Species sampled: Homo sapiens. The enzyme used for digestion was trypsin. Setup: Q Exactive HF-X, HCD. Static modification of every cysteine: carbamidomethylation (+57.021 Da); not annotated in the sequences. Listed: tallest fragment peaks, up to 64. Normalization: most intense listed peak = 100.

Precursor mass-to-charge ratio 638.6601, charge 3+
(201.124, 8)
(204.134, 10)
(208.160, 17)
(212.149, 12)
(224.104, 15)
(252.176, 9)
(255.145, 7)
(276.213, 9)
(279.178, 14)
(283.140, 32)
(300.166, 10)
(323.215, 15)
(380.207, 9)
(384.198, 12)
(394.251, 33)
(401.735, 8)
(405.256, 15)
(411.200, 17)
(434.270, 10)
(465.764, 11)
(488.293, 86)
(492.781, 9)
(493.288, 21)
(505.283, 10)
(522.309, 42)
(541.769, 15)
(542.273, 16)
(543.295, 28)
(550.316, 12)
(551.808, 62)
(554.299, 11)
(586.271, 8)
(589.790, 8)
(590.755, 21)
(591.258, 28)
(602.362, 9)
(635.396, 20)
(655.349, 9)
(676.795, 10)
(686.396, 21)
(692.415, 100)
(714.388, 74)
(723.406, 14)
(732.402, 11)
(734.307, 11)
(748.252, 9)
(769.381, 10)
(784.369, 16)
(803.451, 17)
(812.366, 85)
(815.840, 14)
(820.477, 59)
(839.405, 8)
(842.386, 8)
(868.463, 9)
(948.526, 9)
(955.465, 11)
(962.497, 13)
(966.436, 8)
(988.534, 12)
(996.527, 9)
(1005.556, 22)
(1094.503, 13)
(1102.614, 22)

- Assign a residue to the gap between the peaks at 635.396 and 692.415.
  The match is glycine (G): gap 57.019, residue mass 57.021.

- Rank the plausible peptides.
  1. R(+6.02)LET(+79.97)PEPGQQGLQAAAR(+6.02), probability 0.99

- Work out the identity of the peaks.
  y7 (692.42), b4-H3PO4 (488.29), b6 (812.37), b6-H3PO4 (714.39), y11^2+ (551.81), y8 (820.48), y5 (522.31), y4 (394.25), int(PGQ) (283.14), y11-NH3^2+ (543.30), y11 (1102.61), y10 (1005.56), y6 (635.40), y8-NH3 (803.45), int(PGQQ) (411.20), a6 (784.37), b3 (405.26), y3 (323.22), b9 (1094.50), y10-NH3 (988.53), y5-NH3 (505.28), y9 (948.53), b2 (276.21), b8-H3PO4 (868.46), b9-H3PO4 (996.53), y2 (252.18), b8 (966.44), b4 (586.27)

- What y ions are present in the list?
  y2, y3, y4, y5, y6, y7, y8, y9, y10 and y11.

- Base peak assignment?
  It is y7 at m/z 692.415: the last 7 residues (GLQAAAR), charge 1+.

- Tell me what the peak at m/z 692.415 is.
  m/z 692.415, ion y7, the last 7 residues (GLQAAAR), charge 1+.